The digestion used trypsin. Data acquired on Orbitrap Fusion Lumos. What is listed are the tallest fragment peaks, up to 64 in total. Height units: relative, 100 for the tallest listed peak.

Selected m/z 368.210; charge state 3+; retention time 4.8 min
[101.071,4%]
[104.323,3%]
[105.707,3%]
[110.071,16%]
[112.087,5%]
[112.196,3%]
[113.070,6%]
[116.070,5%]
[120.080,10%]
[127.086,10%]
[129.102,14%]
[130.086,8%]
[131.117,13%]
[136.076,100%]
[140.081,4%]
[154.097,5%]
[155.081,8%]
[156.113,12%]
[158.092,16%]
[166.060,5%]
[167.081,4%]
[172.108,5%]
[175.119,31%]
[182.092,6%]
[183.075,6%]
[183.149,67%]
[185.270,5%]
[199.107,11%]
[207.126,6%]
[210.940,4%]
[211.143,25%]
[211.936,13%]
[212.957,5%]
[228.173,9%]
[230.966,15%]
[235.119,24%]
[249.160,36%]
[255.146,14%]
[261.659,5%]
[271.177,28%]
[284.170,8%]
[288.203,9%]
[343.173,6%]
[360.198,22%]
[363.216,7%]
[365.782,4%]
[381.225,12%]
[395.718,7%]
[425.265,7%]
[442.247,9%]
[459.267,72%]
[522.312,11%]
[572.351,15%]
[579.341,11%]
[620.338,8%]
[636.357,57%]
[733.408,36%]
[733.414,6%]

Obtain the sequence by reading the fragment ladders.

Neutral precursor mass: 1101.608 Da, from m/z 368.210 at charge 3+.

y ladder (C-terminus first), start = water + proton (19.018):
y1 175.119: +156.101 = R
y2 288.203: +113.084 = L/I
y3 425.265: +137.062 = H
y4 522.312: +97.047 = P
y5 579.341: +57.029 = G
y6 636.357: +57.016 = G
y7 733.408: +97.051 = P
Final y -> MH+: 369.21 = a gap of unknown composition

From these steps alone: (369.21 Da)PGGPHLR. Leu and Ile weigh the same, so both are written L.

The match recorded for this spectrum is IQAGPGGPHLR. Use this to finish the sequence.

IQAG accounts for the 369.21 gap (calc. 369.201).
Peptide mass: 1101.604 Da (calculated).

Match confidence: very strong
Fragment assignments:
  101.071 Imm-Q
  110.071 Imm-H
  112.087 Imm-R-NH3
  158.092 y1-NH3
  175.119 y1
  261.659 y4++
  271.177 y2-NH3
  288.203 y2
  395.718 y8++
  425.265 y3
  522.312 y4
  579.341 y5
  636.357 y6
  733.408 y7